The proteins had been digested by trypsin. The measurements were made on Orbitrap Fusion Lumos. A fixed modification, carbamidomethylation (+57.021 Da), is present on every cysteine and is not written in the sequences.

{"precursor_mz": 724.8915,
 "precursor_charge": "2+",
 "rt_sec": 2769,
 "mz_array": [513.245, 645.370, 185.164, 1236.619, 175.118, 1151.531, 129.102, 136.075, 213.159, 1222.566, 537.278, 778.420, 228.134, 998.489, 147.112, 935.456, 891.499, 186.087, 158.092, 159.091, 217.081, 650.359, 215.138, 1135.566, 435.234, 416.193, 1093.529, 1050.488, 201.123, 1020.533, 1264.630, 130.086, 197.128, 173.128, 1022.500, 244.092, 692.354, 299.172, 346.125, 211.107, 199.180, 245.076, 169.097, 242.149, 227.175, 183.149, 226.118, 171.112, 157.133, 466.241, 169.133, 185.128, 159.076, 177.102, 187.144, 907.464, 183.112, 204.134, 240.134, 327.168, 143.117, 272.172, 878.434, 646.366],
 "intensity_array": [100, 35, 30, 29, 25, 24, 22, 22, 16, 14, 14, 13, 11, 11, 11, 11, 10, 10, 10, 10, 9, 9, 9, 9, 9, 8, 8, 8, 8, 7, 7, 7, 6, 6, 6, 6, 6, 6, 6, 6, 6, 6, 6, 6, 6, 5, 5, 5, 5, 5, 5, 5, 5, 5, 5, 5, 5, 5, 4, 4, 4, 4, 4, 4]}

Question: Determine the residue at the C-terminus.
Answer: R = arginine.

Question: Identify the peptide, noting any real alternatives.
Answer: VITDELQIAYQR - 0.99

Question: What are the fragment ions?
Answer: 175.118 = y1, 466.241 = y3, 537.278 = y4, 650.359 = y5, 778.420 = y6, 891.499 = y7, 1020.533 = y8, 1135.566 = y9, 1236.619 = y10, 213.159 = b2, 158.092 = y1-NH3, 185.164 = a2, 346.125 = internal-TDE, 136.075 = immonium Y

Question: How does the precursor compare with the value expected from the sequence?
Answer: The m/z should be 724.8908 in theory, so the error is +0.9 ppm.

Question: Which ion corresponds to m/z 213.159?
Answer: Identity of m/z 213.159: b2 - the first 2 residues (VI), charge 1+.

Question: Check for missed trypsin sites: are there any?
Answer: There are none.